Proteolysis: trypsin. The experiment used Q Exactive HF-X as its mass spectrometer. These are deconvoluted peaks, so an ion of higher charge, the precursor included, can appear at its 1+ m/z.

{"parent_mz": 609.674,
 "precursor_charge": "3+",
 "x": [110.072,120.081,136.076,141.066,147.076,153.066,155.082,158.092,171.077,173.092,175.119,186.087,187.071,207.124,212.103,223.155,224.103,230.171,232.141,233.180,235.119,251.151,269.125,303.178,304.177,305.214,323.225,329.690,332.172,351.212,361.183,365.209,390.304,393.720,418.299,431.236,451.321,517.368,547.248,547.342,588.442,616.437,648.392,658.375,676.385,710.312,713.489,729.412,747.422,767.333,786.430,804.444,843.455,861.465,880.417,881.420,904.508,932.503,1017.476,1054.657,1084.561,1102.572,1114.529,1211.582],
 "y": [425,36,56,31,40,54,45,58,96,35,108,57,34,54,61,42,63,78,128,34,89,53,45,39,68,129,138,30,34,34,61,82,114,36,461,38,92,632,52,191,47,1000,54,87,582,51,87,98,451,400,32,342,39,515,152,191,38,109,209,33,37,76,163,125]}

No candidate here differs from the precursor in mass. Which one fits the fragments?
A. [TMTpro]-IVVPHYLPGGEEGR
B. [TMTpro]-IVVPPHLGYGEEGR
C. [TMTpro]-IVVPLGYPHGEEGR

Final answer: B, [TMTpro]-IVVPPHLGYGEEGR. b and y ions with a match: 10 for A, 14 for B and 10 for C.

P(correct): 0.99
Marked peaks: 616.437 (b3+); 517.368 (b2+); 418.299 (b1+); 110.072 (imm H); 767.333 (y7+); 1017.476 (y9+); 1114.529 (y10+); 880.417 (y8+); 305.214 (intact tag); 232.141 (y2+); 1211.582 (y11+); 390.304 (a1+); 175.119 (y1+); 235.119 (int(PH)); 713.489 (b4+); 361.183 (y3+); 158.092 (y1-NH3+); 136.076 (imm Y); 207.124 (int(PH-CO)); 251.151 (int(HL)); 547.248 (y5+); 710.312 (y6+); 588.442 (a3+); 223.155 (int(HL-CO)); 187.071 (int(GE)); 332.172 (int(PPH))